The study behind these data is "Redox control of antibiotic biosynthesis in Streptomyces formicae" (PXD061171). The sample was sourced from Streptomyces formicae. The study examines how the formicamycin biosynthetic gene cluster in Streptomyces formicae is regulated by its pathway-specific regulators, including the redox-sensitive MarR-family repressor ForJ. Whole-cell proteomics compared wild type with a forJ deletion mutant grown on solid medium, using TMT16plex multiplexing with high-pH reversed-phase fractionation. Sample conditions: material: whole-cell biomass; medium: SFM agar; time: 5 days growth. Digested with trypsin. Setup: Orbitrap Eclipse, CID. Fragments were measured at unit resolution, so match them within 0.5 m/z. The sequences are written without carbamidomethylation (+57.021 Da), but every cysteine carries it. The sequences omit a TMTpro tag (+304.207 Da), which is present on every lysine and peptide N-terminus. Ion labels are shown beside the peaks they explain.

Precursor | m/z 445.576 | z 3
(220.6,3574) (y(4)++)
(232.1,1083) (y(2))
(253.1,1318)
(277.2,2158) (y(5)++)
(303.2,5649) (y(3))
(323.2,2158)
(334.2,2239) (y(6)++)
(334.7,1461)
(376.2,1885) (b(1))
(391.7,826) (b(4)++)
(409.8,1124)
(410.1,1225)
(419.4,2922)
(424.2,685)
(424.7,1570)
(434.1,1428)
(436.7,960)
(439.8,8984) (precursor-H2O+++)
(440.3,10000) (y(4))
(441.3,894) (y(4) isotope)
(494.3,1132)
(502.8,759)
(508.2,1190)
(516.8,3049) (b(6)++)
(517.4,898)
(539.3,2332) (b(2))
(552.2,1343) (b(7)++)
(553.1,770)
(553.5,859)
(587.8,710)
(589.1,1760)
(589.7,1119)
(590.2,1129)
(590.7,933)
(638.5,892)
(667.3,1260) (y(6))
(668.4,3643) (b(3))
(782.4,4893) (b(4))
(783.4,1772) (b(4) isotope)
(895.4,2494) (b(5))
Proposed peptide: AYENLHAGR (firm)
Calculated monoisotopic mass: 1333.7063 Da
Backbone bonds with an ion: 7 of 8
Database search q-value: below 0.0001
Taxon: Streptomyces formicae
Stretches of unproven order: G8-R9